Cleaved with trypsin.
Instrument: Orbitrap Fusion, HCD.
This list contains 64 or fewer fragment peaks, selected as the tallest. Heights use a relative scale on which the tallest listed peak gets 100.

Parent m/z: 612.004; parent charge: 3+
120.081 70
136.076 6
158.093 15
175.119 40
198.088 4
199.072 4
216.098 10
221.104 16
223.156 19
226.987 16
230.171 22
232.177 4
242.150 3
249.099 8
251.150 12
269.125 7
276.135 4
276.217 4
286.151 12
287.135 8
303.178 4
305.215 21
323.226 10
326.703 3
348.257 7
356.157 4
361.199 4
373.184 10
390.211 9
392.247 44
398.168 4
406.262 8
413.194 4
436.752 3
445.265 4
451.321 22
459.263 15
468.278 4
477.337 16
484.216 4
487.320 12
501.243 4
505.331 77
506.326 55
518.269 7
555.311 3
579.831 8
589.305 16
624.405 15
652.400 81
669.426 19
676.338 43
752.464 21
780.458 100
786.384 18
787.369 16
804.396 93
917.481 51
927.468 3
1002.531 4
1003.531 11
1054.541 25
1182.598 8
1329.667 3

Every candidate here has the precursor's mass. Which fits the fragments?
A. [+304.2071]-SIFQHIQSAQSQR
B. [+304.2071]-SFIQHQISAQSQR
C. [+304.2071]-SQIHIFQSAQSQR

A ([+304.2071]-SIFQHIQSAQSQR).

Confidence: near certain, 99%
Fragment assignments: 780.458 b4; 804.396 y7; 652.400 b3; 505.331 b2; 120.081 imm F; 917.481 y8; 392.247 b1; 676.338 y6; 175.119 y1; 1054.541 y9; 305.215 whole tag; 752.464 a4; 223.156 int. HI-CO; 786.384 y7-H2O; 589.305 y5; 477.337 a2; 787.369 y7-NH3; 158.093 y1-NH3; 459.263 b5^2; 624.405 a3; 251.150 int. HI; 487.320 b2-H2O; 286.151 y2-NH3; 216.098 int. QS; 373.184 y3-NH3; 390.211 y3; 579.831 b7^2; 287.135 int. QSA; 1182.598 y10; 269.125 int. QSA-H2O; 518.269 y4; 276.135 int. FQ; 303.178 y2; 413.194 int. FQH; 198.088 int. QS-H2O; 501.243 y4-NH3; 242.150 int. IQ; 1329.667 y11